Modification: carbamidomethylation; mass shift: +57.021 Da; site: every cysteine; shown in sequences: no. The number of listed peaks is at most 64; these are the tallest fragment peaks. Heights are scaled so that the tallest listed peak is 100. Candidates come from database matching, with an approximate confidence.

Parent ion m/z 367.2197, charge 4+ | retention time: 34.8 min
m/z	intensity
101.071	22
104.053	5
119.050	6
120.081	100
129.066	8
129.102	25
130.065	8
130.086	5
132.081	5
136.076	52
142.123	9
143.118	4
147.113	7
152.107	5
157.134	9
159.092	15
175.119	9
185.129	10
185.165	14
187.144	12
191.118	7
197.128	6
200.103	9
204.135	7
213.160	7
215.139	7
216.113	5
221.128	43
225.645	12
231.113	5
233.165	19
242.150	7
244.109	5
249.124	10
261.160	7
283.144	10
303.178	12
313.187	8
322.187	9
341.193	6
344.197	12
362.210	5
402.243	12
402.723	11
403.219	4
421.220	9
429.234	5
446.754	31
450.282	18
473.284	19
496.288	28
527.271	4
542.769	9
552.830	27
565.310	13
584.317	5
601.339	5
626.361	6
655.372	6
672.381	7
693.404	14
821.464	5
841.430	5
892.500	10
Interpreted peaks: 120.081 (F immonium); 221.128 (internal TF-CO); 446.754 (y7 2+); 496.288 (y8 2+); 552.830 (y9 2+); 129.102 (y1-H2O); 101.071 (Q immonium); 233.165 (internal FL-CO); 450.282 (y3); 693.404 (y5); 185.165 (internal LV-CO); 565.310 (y4); 225.645 (y3 2+); 187.144 (a2); 344.197 (b3-H2O); 402.723 (y6-NH3 2+); 249.124 (internal TF); 892.500 (y7); 200.103 (internal AQ); 261.160 (internal FL); 213.160 (internal LV); 215.139 (b2); 147.113 (y1); 626.361 (y10 2+); 197.128 (b2-H2O); 231.113 (internal TF-H2O); 821.464 (y6); 362.210 (b3); 130.086 (y1-NH3)
Potential peptides:
1. LTFLVAQKDFRK - 99%
Error: +3.0 ppm; Bonds covered: 9 of 11; Precursor neutral mass: 1464.850 Da

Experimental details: The sample comes from Homo sapiens. Experimental condition: strain: HEK293T; medium: DMEM with 10% fetal calf serum and 2 mM glutamine; method: Q Exactive, HCD, label-free. Protease used: trypsin. Fragmentation = HCD.